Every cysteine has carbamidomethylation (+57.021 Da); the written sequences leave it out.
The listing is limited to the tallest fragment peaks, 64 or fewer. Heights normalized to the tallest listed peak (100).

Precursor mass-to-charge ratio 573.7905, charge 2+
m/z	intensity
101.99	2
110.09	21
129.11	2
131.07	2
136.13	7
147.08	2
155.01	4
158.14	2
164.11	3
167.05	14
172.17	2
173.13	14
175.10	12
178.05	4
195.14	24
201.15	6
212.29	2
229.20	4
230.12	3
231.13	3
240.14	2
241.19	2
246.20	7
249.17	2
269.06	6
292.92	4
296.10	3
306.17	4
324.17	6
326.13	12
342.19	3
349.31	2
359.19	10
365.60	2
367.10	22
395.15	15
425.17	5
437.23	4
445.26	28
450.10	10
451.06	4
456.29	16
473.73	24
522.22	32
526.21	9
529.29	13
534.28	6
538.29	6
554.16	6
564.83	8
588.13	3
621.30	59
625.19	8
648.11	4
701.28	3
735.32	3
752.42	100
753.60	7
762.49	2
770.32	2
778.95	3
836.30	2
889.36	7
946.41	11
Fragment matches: y(6) 752.42, y(5) 621.30, y(4) 522.22, y(7)++ 445.26, y(8)++ 473.73, a(4) 367.10, immonium H 110.09, b(4) 395.15, a(2) 173.13, y(9)-H2O++ 529.29, y(1) 175.10, y(8) 946.41, y(3) 359.19, b(5) 526.21, p-H2O++ 564.83, b(6) 625.19, y(6) isotope 753.60, y(2) 246.20, y(7) 889.36, immonium Y 136.13, b(2) 201.15, y(9)++ 538.29, y(6)-NH3 735.32, y(3)-NH3 342.19, b(7)-H2O 770.32, y(1)-NH3 158.14, b(3)-H2O 240.14
Top hit: AEGHMVYLAR (prob. 99%)
Mods: none; Theoretical neutral mass: 1145.5652 Da; Mass error: +1.1 ppm; Share of listed intensity explained: 71%; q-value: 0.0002; Neutral mass: 1145.566 Da

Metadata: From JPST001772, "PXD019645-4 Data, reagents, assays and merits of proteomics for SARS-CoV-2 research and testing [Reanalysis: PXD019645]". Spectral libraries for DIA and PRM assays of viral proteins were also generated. The digest was prepared with trypsin. Analysis was carried out on Orbitrap Fusion Lumos. Low-resolution MS/MS; allow 0.5 m/z on fragment masses.